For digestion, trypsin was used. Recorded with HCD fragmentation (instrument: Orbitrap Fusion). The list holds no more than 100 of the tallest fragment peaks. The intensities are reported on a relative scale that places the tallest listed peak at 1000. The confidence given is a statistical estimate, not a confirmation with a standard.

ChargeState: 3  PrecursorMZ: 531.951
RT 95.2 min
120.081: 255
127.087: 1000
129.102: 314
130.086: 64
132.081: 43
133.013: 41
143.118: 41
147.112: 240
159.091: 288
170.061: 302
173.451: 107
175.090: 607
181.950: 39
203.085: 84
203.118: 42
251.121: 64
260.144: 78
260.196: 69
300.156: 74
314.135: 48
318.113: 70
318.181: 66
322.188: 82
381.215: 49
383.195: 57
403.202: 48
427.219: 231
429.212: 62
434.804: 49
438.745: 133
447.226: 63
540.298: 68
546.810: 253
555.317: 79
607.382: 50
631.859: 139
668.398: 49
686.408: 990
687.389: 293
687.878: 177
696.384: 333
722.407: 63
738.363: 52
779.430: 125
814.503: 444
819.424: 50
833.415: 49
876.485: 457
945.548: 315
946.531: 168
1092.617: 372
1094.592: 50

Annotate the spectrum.
147.112 = y1 +K | 260.196 = y2 +L | 686.408 = y6 | 814.503 = y7 +K | 945.548 = y8 +M | 1092.617 = y9 +F | 546.810 = y9++ | 631.859 = y11++ +GI | 696.384 = y12++ +E | 203.085 = b2 +AM | 129.102 = y1-H2O | 130.086 = y1-NH3 | 668.398 = y6-H2O | 687.878 = y12-NH3++ | 175.090 = a2 | 260.144 = internal MK | 300.156 = internal EGI | 314.135 = internal PSE | 318.113 = internal MEG | 318.181 = internal GIF | 427.219 = internal PSEL | 447.226 = internal EGIF | 120.081 = Imm-F

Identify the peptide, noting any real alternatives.
AMEGIFMKPSELLK, high
Probable second peptide in the scan: WPGDILAYK, charge 2, m/z 531.79; its peaks: 381.215 = y3 | 607.382 = y5 | 722.407 = y6 | 779.430 = y7 | 876.485 = y8